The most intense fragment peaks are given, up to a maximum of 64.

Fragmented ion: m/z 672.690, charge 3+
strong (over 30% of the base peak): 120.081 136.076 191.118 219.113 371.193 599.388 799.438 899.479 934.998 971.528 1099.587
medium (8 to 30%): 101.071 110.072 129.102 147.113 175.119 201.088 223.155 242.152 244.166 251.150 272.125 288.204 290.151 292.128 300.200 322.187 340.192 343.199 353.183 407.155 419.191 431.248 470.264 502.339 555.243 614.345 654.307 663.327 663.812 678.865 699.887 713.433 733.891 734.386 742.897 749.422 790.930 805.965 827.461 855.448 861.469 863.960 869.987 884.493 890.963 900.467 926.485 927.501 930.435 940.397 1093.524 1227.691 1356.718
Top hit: FAAELQEKQSGNNPTLIR (confidence 0.99)
Modifications: none; Theoretical neutral mass: 2015.0436 Da; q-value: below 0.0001; Precursor neutral mass: 2015.048 Da; Order not fixed by the main ion series: G11-N12, T15-L16
Identified fragments:
y1: 175.119
y2: 288.204
y4: 502.339
y5: 599.388
y5^2+: 300.200
y6: 713.433
y8: 884.493
y9: 971.528
y10: 1099.587
y11: 1227.691
y11^2+: 614.345
y12: 1356.718
y12^2+: 678.865
y13^2+: 742.897
y14^2+: 799.438
y15^2+: 863.960
y16^2+: 899.479
y17^2+: 934.998
b2: 219.113
b3: 290.151
b4: 419.191
y13-H2O^2+: 733.891
y13-NH3^2+: 734.386
y14-NH3^2+: 790.930
y15-NH3^2+: 855.448
y16-NH3^2+: 890.963
y17-NH3^2+: 926.485
a2: 191.118
internal AE: 201.088
internal LQ: 242.152
internal AAE: 272.125
internal ELQ-H2O: 353.183
internal ELQ: 371.193
immonium Q: 101.071
immonium F: 120.081

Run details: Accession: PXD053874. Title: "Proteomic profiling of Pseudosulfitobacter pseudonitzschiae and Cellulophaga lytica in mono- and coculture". Organisms in this study: Cellulophaga lytica and Pseudosulfitobacter pseudonitzschiae. Recorded for this sample: material: cells from agar colonies; medium: RMAR agar (1.2% agar). Digest: trypsin. Instrument and fragmentation method: Orbitrap Exploris 480, HCD.